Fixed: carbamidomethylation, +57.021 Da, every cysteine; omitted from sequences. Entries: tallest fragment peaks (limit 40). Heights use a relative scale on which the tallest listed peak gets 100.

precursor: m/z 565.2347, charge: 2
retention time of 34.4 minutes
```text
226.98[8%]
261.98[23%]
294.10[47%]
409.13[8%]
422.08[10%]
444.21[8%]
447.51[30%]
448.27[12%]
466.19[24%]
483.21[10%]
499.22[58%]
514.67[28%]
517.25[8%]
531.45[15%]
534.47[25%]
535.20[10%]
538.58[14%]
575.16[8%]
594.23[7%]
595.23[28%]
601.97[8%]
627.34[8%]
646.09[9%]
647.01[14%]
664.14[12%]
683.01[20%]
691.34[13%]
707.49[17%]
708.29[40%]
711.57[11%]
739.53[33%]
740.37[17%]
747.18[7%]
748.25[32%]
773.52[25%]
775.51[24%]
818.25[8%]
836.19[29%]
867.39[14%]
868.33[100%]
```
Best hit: TCCLEGN(+0.98)FK, probability 99%
Mods: deamidation on N7
Theoretical neutral mass: 1128.4580 Da
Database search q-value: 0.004
Measured neutral mass: 1128.455 Da
Order not fixed by the main ion series: F8-K9
Labelled peaks: {"261.98": "b2", "294.10": "y2", "409.13": "y3", "422.08": "b3", "466.19": "y4", "514.67": "y8^2+", "535.20": "b4", "595.23": "y5", "646.09": "b5-H2O", "664.14": "b5", "708.29": "y6", "818.25": "b7-H2O", "836.19": "b7", "868.33": "y7"}

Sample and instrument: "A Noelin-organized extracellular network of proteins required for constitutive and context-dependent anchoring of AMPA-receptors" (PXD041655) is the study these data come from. The study covers Mus musculus and Rattus norvegicus. Sample details: method: Orbitrap Elite, nanoLC-MS/MS, CID top-10, positive; genotype: wild type; treatment: affinity purification with anti-GluA1-4 antibody mix. The protein sample was treated with trypsin for digestion. Peptides were fragmented with CID. Fragments were measured at unit resolution, so match them within 0.5 m/z.